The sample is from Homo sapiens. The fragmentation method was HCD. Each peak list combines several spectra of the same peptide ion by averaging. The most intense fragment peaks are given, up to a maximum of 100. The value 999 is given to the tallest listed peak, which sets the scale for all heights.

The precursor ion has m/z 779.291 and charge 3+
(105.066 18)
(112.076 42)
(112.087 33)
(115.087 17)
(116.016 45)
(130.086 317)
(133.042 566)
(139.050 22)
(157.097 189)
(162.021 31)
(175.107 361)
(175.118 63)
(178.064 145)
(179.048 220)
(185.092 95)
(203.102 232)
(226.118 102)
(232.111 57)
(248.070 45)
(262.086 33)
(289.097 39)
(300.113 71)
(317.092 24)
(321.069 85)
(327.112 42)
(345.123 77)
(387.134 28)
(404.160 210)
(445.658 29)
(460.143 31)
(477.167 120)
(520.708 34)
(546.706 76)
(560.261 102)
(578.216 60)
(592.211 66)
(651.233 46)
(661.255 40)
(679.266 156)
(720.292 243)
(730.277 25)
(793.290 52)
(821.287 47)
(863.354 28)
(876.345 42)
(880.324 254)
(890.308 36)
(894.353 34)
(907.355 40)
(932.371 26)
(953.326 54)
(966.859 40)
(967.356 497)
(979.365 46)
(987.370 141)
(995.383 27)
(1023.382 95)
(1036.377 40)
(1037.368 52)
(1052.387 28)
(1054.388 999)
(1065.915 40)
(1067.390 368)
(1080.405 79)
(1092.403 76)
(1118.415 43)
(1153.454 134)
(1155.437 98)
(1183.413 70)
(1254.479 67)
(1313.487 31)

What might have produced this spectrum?
TTC(cam)C(cam)RPSC(cam)C(cam)VSSC(cam)C(cam)RPQC(cam), probability 0.99

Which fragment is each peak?
y8 = 1054.388, immonium C(cam) = 133.042, y7 = 967.356, y16^2 = 1067.390, a2 = 175.107, y6 = 880.324, y5 = 720.292, b2 = 203.102, y1 = 179.048, y3 = 404.160, b5 = 679.266, y15^2 = 987.370, y9 = 1153.454, internal C(cam)C(cam)R = 477.167, y4 = 560.261, internal PQ = 226.118, b2-18 = 185.092, b8 = 1023.382, internal C(cam)C(cam) = 321.069, b3-18 = 345.123, b9 = 1183.413, b9^2 = 592.211, internal TC(cam)C(cam)R = 578.216, y8-17 = 1037.368, internal SC(cam) = 248.070, b5-18 = 661.255, y14^2 = 907.355, b15^2 = 966.859, y8-18 = 1036.377, y2-18 = 289.097, immonium R-17 = 112.087, internal TC(cam) = 262.086, y10 = 1313.487, b7 = 863.354, y3-17 = 387.134, a8 = 995.383

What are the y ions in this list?
y1, y3, y4, y5, y6, y7, y8, y9, y10, y14, y15 and y16.

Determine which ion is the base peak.
The m/z 1054.388 peak is y8, meaning the last 8 residues (SSCCRPQC), charge 1+.

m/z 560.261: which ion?
The ion y4 accounts for m/z 560.261: the last 4 residues (RPQC), charge 1+.

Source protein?
Keratin-associated protein 4-2 (KRTAP4-2, Q9BYR5), residues 33 to 50 (shared; other genes: 4).